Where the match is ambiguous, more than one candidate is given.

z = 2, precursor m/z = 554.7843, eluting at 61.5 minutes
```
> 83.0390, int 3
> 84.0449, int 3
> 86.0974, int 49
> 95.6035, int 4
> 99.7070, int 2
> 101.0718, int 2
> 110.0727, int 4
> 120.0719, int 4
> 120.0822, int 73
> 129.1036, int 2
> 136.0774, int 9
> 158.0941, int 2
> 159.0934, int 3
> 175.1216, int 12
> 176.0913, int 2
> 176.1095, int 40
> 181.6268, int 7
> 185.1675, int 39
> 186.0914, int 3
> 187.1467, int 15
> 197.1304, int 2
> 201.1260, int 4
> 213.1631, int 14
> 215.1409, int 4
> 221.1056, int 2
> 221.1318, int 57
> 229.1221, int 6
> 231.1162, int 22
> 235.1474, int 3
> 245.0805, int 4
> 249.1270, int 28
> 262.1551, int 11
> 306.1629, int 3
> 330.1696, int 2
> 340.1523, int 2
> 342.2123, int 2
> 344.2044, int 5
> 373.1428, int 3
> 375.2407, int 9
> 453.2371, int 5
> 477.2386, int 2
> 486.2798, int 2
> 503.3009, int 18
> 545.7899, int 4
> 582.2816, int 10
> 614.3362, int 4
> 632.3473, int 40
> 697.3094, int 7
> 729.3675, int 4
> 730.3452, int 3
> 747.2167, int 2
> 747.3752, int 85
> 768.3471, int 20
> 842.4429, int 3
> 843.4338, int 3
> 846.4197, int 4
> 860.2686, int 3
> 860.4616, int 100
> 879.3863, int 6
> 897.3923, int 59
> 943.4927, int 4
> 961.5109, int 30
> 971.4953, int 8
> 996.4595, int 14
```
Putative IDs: {"FTLDEQLSR": "99%"}
PTMs: none
Chemical formula: C48H77N13O17
Monoisotopic mass: 1107.5560 Da
Mass error: -1.8 ppm
Explained intensity: 68%
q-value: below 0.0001
Stretches of unproven order: none
Explained peaks:
84.0449 → immonium E-H2O
86.0974 → immonium L/I
101.0718 → immonium Q
120.0822 → immonium F
158.0941 → y1-NH3+
175.1216 → y1+
187.1467 → int. TL-CO
197.1304 → int. TL-H2O
201.1260 → int. LS
215.1409 → int. TL
221.1318 → a2+
229.1221 → int. LD
231.1162 → b2-H2O+
245.0805 → int. DE
249.1270 → b2+
262.1551 → y2+
330.1696 → int. TLD
344.2044 → b3-H2O+
373.1428 → int. DEQ
375.2407 → y3+
477.2386 → b4+
486.2798 → y4-NH3+
503.3009 → y4+
545.7899 → p-H2O++
614.3362 → y5-H2O+
632.3473 → y5+
729.3675 → y6-H2O+
730.3452 → y6-NH3+
747.3752 → y6+
842.4429 → y7-H2O+
843.4338 → y7-NH3+
860.4616 → y7+
943.4927 → y8-H2O+
961.5109 → y8+
Probably co-isolated: IVEADEFMR [z=2] - b2+ 213.1631, y2+ 306.1629, y3+ 453.2371, y4+ 582.2816, y5+ 697.3094, y6+ 768.3471, y7+ 897.3923, y8+ 996.4595

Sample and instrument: Material from Arabidopsis thaliana was analysed. Sample conditions: genotype: DCS1 overexpression (YFP tag); treatment: immunoprecipitation bait DCS1 (YFP tag). enzyme=trypsin. The instrument in this experiment was Orbitrap Fusion; ions were fragmented by HCD.